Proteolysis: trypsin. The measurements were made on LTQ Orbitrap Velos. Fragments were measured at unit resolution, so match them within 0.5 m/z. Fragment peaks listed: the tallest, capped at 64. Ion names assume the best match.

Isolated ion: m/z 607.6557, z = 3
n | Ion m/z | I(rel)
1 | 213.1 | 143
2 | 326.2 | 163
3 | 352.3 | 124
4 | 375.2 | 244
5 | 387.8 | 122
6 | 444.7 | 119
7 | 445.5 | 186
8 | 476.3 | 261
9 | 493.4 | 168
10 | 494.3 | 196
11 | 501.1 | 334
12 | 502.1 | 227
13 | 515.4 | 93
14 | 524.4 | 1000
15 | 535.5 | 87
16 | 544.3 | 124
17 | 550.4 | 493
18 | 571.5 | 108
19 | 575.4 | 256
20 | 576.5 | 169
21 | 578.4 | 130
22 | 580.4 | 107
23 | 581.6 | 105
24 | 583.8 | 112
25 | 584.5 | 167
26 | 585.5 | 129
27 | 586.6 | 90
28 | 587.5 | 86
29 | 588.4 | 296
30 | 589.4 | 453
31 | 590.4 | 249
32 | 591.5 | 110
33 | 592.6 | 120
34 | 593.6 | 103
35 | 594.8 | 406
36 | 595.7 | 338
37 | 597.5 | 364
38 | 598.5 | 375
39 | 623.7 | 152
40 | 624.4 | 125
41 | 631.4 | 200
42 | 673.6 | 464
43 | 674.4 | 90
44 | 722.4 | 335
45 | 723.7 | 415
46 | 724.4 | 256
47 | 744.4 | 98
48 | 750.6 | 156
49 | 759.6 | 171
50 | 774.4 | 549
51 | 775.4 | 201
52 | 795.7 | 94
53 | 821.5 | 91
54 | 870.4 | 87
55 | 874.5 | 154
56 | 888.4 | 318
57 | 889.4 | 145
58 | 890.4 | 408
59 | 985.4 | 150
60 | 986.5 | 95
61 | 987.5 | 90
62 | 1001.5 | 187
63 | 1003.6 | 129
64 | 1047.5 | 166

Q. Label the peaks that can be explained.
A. 524.4 (y9^2), 774.4 (b8), 550.4 (b11^2), 673.6 (b13^2), 723.7 (b14^2), 722.4 (y6), 501.1 (b10^2), 476.3 (y4), 575.4 (y5), 375.2 (y3), 775.4 (b8 M+1), 759.6 (b15^2), 1047.5 (y9), 750.6 (b15-H2O^2), 352.3 (b7^2), 387.8 (b8^2), 821.5 (y7)

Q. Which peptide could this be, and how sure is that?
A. HQVAGLPAPEVFVTAER, probability 0.99

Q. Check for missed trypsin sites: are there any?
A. No missed cleavages.

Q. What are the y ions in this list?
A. y3, y4, y5, y6, y7 and y9.

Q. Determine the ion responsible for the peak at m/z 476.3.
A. m/z 476.3 is y4: the last 4 residues (TAER), charge 1+.